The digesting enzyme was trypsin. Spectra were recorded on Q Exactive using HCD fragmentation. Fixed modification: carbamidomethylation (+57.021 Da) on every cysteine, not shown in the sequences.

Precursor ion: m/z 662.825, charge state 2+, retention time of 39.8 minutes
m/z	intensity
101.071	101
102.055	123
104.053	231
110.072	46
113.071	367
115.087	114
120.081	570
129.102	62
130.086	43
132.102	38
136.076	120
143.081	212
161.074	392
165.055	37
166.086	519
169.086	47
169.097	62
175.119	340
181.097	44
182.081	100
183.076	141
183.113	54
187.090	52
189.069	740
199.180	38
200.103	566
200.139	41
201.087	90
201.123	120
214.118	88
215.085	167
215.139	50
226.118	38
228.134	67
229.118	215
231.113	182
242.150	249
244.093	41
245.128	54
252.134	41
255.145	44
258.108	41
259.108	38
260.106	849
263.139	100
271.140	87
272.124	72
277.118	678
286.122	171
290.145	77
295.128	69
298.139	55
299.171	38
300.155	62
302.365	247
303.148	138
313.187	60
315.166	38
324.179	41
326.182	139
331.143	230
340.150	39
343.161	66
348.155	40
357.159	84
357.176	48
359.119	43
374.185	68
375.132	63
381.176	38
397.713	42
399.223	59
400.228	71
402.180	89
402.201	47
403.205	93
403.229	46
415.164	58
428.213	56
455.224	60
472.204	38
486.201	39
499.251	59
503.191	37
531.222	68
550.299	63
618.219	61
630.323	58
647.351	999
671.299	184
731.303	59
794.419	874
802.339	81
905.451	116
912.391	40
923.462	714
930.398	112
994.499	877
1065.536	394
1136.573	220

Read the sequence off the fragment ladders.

Precursor m/z = 662.825, charge = 2+, neutral mass = 1323.635 Da.

y fragments, read from the C-terminus, starting with one water and one proton (19.018):
y1 175.119: +156.101 = R
y2 290.145: +115.026 = D
y3 403.229: +113.084 = L/I
y4 550.299: +147.070 = F
y5 647.351: +97.052 = P
y6 794.419: +147.068 = F
y7 923.462: +129.043 = E
y8 994.499: +71.037 = A
y9 1065.536: +71.037 = A
y10 1136.573: +71.037 = A
From the end of the y ladder to the whole peptide (MH+): 188.07 = a gap that could be G + M, or S + T

b series, read from the N-terminus, starting from a proton (1.007):
b2 189.069: +188.062 = a gap that could be G + M, or S + T
b3 260.106: +71.037 = A
b4 331.143: +71.037 = A
b5 402.180: +71.037 = A
b6 531.222: +129.042 = E

Reading, N- to C-terminus: [188.062]AAAEFPFLDR (unresolved stretches are given as masses). L is written for L/I.

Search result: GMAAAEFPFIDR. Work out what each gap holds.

188.062: GM, 188.062 by calculation
Whole peptide: calculated 1323.628 Da, measured 1323.635.

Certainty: very strong
Fragment annotation:
E immonium: 102.06
M immonium: 104.05
internal-AA-CO: 115.09
F immonium: 120.08
internal-AA: 143.08
a2: 161.07
y1: 175.12
internal-AE-H2O: 183.08
b2: 189.07
internal-AE: 201.09
internal-ID-CO: 201.12
internal-AAA: 214.12
internal-ID: 229.12
internal-FP: 245.13
internal-EF-H2O: 259.11
b3: 260.11
internal-AAE: 272.12
internal-EF: 277.12
y2: 290.15
a4: 303.15
b4: 331.14
internal-AAAE: 343.16
internal-AEF: 348.16
a5: 374.19
y6++: 397.71
b5: 402.18
y3: 403.23
b6: 531.22
y4: 550.30
y5-NH3: 630.32
y5: 647.35
y6: 794.42
y7-H2O: 905.45
y7: 923.46
y8: 994.50
y9: 1065.54
y10: 1136.57